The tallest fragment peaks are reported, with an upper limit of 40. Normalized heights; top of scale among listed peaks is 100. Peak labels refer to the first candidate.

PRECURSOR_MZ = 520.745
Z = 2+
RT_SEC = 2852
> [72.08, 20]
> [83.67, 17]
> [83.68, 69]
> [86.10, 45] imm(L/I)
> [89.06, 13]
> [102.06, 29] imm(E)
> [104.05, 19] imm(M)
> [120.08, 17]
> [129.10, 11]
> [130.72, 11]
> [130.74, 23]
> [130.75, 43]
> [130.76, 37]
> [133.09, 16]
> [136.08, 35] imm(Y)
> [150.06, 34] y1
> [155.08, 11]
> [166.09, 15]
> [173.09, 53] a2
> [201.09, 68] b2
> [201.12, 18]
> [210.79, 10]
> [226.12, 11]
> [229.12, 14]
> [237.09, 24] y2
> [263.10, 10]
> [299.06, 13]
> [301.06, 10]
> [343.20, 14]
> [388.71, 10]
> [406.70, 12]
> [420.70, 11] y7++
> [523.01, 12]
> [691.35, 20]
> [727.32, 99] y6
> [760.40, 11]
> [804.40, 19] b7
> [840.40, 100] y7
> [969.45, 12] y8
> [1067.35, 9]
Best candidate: AEIGRNYSM
Confidence: 99%
Other candidates: none close
Modified residues: none | Elemental formula: C43H69N13O15S | Backbone bonds with an ion: 5 of 8 | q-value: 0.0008 | Taxon: Homo sapiens | Precursor neutral mass: 1039.475 Da | Stretches of unproven order: G4-Y7

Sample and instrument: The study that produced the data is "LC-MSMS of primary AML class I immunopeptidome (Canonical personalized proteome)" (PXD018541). Origin (species): Homo sapiens. Conditions of this sample: material: xenograft tumor from NSG mouse; clinical group: acute myeloid leukemia; extract: MHC class I peptides. The samples were not digested with a protease. Spectra from Q Exactive HF.